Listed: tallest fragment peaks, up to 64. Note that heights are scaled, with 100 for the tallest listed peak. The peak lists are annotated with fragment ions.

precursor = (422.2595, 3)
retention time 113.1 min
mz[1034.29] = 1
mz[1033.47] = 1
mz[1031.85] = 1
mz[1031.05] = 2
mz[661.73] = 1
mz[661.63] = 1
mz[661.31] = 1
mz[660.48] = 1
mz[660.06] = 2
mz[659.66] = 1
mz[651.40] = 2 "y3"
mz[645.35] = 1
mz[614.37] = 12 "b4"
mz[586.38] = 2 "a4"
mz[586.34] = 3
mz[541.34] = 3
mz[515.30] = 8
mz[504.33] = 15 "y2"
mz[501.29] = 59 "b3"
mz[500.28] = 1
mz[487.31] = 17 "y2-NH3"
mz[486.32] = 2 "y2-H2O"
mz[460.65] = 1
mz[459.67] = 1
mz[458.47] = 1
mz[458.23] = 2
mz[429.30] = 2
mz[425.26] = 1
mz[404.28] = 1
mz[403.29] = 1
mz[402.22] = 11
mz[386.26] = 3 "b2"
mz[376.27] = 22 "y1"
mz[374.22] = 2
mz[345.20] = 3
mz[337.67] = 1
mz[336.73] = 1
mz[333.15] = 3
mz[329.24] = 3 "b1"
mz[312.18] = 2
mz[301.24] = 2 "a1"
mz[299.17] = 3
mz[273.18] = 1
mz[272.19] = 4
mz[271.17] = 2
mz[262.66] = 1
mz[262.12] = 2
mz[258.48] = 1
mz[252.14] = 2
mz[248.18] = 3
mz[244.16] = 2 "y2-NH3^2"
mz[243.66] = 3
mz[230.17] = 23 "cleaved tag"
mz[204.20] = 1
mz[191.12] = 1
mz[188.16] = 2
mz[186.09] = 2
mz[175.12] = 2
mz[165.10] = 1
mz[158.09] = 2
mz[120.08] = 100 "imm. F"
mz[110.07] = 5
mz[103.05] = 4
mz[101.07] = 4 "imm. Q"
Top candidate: (+229.16)-VGDLFQK(+229.16), very high
Modifications: a TMT 6/10/11-plex tag on the N-terminus and a TMT 6/10/11-plex tag on K7
Elemental formula: C53[13C]8H99N11[15N]2O15
Error: -2.1 ppm
Explained intensity: 71%
Cleavages seen: 6 of 6
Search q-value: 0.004
Source protein: Breakpoint cluster region protein (Bcr, Q6PAJ1)
Taxon: Mus musculus
Measured neutral mass: 1263.757 Da

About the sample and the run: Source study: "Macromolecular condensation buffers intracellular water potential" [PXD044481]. The sample under study is from Mus musculus. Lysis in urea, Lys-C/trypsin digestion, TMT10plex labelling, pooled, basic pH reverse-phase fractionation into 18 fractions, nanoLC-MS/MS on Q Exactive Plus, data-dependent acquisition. The sample: material: primary lung fibroblasts; tmt channels: control, hypoosmotic, hyperosmotic, low temperature, high temperature (duplicates) mixed in one run. Proteins were cut into peptides with trypsin. Fragmentation was carried out by HCD.